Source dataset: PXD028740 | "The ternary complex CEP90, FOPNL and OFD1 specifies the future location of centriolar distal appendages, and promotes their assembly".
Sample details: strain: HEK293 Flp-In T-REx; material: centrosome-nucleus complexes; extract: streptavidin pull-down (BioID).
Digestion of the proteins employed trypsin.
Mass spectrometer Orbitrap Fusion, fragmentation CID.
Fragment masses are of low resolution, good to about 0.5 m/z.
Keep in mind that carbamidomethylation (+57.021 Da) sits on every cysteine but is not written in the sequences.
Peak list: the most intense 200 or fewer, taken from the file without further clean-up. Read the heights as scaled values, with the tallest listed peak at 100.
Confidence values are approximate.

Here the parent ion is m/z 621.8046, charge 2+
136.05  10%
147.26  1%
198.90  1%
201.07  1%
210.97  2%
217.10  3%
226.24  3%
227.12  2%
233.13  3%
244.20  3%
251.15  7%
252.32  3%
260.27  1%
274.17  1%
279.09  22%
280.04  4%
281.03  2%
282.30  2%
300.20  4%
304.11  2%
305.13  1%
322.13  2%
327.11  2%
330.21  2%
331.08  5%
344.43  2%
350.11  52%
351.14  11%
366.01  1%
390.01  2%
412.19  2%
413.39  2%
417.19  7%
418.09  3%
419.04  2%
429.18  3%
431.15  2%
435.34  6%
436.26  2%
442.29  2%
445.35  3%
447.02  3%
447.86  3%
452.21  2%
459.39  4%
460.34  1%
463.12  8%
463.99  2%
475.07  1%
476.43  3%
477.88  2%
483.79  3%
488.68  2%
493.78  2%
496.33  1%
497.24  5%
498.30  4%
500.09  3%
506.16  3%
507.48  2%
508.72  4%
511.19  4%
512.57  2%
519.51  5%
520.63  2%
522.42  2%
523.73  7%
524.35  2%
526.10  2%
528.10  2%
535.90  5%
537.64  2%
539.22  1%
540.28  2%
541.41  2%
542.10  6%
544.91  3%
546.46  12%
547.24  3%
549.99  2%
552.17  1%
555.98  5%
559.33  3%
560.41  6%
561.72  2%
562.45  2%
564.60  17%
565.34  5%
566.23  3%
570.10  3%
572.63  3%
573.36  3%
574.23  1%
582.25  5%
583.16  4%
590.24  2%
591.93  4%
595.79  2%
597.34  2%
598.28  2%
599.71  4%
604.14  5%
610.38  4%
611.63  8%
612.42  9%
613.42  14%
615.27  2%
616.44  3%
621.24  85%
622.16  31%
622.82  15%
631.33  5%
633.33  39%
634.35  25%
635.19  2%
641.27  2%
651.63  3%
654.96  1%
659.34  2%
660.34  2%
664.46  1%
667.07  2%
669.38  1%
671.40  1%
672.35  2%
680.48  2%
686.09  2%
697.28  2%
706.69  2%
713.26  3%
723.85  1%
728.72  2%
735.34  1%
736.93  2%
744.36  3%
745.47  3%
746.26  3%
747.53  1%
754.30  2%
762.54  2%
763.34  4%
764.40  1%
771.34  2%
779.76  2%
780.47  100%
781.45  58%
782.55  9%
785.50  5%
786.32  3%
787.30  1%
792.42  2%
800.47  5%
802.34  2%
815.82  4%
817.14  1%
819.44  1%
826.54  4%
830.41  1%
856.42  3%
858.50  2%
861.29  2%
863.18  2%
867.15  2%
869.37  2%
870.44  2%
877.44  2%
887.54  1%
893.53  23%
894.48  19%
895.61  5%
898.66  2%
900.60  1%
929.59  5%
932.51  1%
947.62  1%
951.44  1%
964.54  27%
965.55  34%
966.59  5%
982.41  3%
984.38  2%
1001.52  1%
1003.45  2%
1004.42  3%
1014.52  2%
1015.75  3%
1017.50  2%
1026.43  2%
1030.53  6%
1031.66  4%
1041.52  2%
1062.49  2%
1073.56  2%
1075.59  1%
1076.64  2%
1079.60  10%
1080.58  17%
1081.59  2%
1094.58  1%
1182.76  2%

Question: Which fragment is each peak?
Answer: y2 at 244.20, y5 at 546.46, y6 at 633.33, y7 at 780.47, y8 at 893.53, y9 at 964.54, y10 at 1079.60, b2 at 279.09, b3 at 350.11, b5 at 610.38, b6 at 697.28, y4-NH3 at 442.29, b9-NH3 at 982.41, a2 at 251.15, a4 at 435.34, b3 isotope at 351.14, y7 isotope at 781.45

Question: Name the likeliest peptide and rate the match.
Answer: YDALFSSQSPK (0.99)

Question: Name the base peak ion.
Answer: m/z 780.47 is assigned as y7, that is, the last 7 residues (FSSQSPK), charge 1+.

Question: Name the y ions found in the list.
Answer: y2, y5, y6, y7, y8, y9 and y10.